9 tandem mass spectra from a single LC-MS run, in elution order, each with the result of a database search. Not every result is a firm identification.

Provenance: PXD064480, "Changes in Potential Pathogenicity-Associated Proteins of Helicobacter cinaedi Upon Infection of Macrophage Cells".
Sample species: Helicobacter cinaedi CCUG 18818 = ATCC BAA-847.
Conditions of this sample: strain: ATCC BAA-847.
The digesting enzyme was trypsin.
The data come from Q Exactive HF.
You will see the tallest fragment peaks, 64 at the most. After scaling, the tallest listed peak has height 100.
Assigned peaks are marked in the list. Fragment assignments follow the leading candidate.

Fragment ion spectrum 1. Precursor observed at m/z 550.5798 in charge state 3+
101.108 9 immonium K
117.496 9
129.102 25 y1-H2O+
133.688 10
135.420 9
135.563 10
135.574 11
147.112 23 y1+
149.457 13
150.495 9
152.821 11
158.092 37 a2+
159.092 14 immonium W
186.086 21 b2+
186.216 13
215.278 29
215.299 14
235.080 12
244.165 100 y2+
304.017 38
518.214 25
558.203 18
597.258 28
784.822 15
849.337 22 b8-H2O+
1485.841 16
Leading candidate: NAADWHDGHMRDPK
Probability correct: 60%

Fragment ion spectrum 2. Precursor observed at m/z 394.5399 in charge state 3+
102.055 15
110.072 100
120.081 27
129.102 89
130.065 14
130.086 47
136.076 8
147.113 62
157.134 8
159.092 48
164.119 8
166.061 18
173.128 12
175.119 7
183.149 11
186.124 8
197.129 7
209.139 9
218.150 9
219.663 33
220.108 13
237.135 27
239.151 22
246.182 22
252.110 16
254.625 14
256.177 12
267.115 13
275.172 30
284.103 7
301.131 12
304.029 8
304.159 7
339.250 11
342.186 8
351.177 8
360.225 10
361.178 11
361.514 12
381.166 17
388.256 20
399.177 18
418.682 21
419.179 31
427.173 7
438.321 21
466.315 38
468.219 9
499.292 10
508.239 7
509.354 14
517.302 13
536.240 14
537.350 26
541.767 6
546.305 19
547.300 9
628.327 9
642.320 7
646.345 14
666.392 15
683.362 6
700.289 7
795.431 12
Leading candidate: unassigned
Some peaks fit a peptide that may have been co-isolated: VRPIAEELGAK, charge 3, m/z 394.90; its peaks: y1+ (147.113); y2+ (218.150); b2+ (256.177); y3+ (275.172); y4+ (388.256); b4+ (466.315); y5+ (517.302); b5+ (537.350); y6+ (646.345); b6+ (666.392); b7+ (795.431)

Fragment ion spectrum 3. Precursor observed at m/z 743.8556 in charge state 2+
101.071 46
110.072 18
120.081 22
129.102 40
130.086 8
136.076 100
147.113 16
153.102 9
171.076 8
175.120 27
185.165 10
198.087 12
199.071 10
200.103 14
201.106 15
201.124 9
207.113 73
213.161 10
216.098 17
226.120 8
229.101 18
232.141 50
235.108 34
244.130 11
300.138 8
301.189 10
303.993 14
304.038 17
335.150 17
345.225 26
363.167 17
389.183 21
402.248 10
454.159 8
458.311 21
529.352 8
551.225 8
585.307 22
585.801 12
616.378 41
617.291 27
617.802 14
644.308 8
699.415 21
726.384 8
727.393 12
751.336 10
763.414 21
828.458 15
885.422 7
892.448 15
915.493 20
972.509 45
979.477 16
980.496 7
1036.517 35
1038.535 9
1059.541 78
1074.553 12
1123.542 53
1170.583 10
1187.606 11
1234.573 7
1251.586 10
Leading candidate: no confident match

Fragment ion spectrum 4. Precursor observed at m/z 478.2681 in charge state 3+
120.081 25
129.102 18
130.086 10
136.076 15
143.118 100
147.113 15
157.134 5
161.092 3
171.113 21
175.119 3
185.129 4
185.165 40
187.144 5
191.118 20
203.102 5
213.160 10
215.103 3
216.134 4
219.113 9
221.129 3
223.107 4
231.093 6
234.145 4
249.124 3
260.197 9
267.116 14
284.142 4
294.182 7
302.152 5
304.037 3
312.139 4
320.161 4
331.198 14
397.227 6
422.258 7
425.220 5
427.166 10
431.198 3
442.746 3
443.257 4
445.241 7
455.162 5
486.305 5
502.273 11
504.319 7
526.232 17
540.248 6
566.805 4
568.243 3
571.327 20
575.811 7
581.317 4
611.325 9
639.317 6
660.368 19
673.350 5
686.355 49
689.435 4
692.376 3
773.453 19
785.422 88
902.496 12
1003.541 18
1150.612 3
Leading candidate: no peptide assigned

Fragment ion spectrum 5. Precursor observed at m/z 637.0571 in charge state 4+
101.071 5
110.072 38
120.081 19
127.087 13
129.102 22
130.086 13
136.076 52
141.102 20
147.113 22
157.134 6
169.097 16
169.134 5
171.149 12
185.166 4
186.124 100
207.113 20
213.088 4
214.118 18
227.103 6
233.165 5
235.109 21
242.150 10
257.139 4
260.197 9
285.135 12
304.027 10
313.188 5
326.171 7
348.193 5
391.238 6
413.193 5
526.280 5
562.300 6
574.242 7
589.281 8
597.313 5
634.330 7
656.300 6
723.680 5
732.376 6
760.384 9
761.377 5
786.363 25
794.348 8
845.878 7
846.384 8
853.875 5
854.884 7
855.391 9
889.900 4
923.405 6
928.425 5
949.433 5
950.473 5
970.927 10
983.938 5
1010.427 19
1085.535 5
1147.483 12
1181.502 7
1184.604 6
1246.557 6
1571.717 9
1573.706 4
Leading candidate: no peptide assigned

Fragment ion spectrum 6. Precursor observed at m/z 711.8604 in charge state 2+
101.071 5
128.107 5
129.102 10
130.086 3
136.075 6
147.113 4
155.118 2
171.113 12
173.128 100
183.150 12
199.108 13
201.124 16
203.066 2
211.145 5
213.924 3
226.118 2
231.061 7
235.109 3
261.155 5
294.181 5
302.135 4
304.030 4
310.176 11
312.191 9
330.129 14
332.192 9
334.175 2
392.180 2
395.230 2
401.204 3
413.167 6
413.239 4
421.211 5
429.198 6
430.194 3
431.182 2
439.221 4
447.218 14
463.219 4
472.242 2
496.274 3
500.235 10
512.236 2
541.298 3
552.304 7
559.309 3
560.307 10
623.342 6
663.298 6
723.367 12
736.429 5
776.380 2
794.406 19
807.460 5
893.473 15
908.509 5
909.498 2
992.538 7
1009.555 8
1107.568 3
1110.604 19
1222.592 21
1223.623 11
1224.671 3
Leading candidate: no peptide assigned
Some peaks fit a peptide that may have been co-isolated: TPITTTALALEYK, charge 2, m/z 711.40; its peaks: y1+ (147.113); b2+ (199.108); y2+ (310.176); b3+ (312.191); b4+ (413.239); y3+ (439.221); y4+ (552.304); y5+ (623.342); y6+ (736.429); y7+ (807.460); y8+ (908.509); y9+ (1009.555); y10+ (1110.604)

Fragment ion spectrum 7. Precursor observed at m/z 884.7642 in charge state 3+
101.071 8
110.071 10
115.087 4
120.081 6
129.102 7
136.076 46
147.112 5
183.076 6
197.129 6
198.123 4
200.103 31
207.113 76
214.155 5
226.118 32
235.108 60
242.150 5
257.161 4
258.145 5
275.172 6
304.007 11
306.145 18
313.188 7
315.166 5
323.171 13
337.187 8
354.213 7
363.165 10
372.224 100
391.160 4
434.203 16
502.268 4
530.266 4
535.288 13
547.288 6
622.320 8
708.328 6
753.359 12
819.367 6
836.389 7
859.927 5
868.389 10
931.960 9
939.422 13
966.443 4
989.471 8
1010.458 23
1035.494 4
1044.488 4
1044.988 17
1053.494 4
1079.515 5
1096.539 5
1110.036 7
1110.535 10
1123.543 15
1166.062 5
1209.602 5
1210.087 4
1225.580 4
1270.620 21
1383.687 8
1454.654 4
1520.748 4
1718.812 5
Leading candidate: no reliable match

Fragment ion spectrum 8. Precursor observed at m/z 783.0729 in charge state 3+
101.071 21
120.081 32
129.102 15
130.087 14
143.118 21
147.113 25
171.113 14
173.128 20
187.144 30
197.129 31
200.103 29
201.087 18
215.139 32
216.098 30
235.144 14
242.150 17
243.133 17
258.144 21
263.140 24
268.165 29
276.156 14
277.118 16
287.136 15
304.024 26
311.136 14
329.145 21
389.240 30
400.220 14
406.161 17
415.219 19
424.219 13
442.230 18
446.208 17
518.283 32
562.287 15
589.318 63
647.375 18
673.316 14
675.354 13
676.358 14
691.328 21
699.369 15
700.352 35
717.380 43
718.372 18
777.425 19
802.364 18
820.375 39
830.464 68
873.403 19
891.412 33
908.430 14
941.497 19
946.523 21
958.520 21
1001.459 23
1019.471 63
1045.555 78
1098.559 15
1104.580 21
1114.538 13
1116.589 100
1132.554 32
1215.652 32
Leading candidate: none found

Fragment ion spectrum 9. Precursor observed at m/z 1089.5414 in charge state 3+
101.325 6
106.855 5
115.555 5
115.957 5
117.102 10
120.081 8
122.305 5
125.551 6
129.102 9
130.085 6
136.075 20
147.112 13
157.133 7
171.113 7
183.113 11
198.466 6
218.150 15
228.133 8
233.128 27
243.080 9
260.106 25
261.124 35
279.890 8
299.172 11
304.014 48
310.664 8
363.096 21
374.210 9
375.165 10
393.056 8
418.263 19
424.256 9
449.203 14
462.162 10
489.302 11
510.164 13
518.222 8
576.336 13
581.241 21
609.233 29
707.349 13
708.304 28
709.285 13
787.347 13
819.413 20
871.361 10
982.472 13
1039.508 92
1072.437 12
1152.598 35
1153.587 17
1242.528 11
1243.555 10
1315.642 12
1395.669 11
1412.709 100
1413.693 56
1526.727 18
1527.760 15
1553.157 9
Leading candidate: unidentified